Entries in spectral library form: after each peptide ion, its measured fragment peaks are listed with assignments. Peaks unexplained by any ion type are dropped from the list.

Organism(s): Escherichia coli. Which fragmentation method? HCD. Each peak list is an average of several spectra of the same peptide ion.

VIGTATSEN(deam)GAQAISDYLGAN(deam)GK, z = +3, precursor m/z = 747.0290
157.13	12	int AI-CO
173.13	5	int IS-CO
185.13	7	int AI
185.16	48	a2
186.12	4	y2-H2O
201.12	9	int IS
204.13	36	y2
213.16	24	b2
242.15	14	int LGA
270.18	6	b3
301.15	6	y3-H2O
313.19	23	int QAI
316.15	5	int ISD
319.16	50	y3
353.22	4	b4-H2O
357.18	6	int LGAN(deam)
366.13	12	int SDY
371.23	5	b4
372.15	9	int N(deam)GAQ
390.20	16	y4
424.26	5	b5-H2O
442.26	6	b5
447.22	57	y5
525.30	9	b6-H2O
543.31	11	b6
560.30	25	y6
612.34	5	b7-H2O
723.37	28	y7
759.39	7	b8
838.39	26	y8
907.42	10	y9-H2O
913.43	9	b10-H2O
925.43	100	y9
931.44	15	b10
984.46	9	b11-H2O
1002.47	12	b11
1038.51	30	y10
1109.55	23	y11
1130.53	7	b12
1183.56	7	b13-H2O
1201.57	13	b13
1220.58	4	y12-NH3
Estimated confidence: confident